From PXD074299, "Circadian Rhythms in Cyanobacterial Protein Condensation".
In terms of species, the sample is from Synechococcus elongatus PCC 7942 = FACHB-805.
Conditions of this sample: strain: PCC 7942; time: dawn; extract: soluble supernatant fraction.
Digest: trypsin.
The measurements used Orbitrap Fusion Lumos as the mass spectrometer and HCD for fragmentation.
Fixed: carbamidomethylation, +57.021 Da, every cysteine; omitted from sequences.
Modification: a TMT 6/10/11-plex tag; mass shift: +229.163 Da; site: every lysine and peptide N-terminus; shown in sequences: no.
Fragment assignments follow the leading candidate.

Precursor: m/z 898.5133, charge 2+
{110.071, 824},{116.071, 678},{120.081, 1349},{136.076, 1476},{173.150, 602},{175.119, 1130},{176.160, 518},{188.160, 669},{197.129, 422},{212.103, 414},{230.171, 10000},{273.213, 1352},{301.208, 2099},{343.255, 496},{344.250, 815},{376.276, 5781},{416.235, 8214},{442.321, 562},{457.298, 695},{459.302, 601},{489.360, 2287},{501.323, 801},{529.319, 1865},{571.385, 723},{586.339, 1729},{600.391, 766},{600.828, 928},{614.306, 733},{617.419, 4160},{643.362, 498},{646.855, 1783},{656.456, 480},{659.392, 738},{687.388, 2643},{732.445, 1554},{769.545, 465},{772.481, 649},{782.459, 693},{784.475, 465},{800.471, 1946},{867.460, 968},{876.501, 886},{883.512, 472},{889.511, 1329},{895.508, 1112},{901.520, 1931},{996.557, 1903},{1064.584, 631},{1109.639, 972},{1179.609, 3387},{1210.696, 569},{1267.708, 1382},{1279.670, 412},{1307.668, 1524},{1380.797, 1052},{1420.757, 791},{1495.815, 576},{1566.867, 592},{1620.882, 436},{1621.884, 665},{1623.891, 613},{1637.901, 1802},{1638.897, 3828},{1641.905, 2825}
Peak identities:
376.276,y1+ +K
489.360,y2+ +I
617.419,y3+ +Q
732.445,y4+ +D
895.508,y5+ +Y
996.557,y6+ +T
1109.639,y7+ +L
1210.696,y8+ +T
1267.708,y9+ +G
1380.797,y10+ +L
1495.815,y11+ +D
301.208,b1+ +A
416.235,b2+ +D
529.319,b3+ +L
586.339,b4+ +G
687.388,b5+ +T
800.471,b6+ +L
901.520,b7+ +T
1064.584,b8+ +Y
1179.609,b9+ +D
1307.668,b10+ +Q
1420.757,b11+ +I
600.391,y3-NH3+
782.459,b6-H2O+
883.512,b7-H2O+
273.213,a1+
501.323,a3+
659.392,a5+
772.481,a6+
1279.670,a10+
889.511,precursor-H2O++
136.076,imm Y
230.171,cleaved tag
Sequences that fit: {"ADLGTLTYDQIK": 0.99}
Mods: only the fixed ones
Explained intensity: 70%
Neutral mass: 1795.012 Da
Termini: one end was not made by the enzyme
Order not fixed by the main ion series: none